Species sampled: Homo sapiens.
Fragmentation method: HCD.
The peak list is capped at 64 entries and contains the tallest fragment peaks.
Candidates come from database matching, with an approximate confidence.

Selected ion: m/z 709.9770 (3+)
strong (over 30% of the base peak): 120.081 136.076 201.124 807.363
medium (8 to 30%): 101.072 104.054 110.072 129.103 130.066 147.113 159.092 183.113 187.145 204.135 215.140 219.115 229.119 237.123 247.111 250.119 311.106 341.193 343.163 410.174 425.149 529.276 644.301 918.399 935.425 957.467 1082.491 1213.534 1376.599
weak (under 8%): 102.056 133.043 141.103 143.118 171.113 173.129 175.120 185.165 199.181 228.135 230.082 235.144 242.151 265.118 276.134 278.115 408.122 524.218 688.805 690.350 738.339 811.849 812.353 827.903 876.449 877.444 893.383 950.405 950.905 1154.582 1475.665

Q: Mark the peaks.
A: y1 +K 147.113 | y2 +G 204.135 | y3 +H 341.193 | y5 +ST 529.276 | y6 +D 644.301 | y7 +Y 807.363 | y8 +Q 935.425 | y9 +F 1082.491 | y10 +M 1213.534 | y11 +Y 1376.599 | y11 2+ 688.805 | y12 +V 1475.665 | y12 2+ 738.339 | y13 2+ +M[+15.9949] 811.849 | y14 2+ +Y 893.383 | y15 2+ +N 950.405 | b2 +DL 229.119 | b3 +N 343.163 | y1-H2O 129.103 | y8-NH3 918.399 | a2 201.124 | M[+15.9949]V-CO internal 219.115 | LN internal 228.135 | M[+15.9949]V internal 247.111 | NY-CO internal 250.119 | FQ internal 276.134 | NY internal 278.115 | YM[+15.9949] internal 311.106 | YM[+15.9949]V internal 410.174 | NYM[+15.9949] internal 425.149 | NYM[+15.9949]V internal 524.218 | Imm-Q 101.072 | Imm-M 104.054 | Imm-H 110.072 | Imm-F 120.081 | Imm-Y 136.076 | y13 2+ iso1 812.353 | y15 2+ iso1 950.905

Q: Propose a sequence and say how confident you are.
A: DLNYM[+15.9949]VYMFQYDSTHGK
Confidence: secure

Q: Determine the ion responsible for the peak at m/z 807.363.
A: That's y7 at m/z 807.363, in other words the last 7 residues (YDSTHGK), charge 1+.

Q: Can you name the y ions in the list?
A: y1, y2, y3, y5, y6, y7, y8, y9, y10, y11, y12, y13, y14 and y15.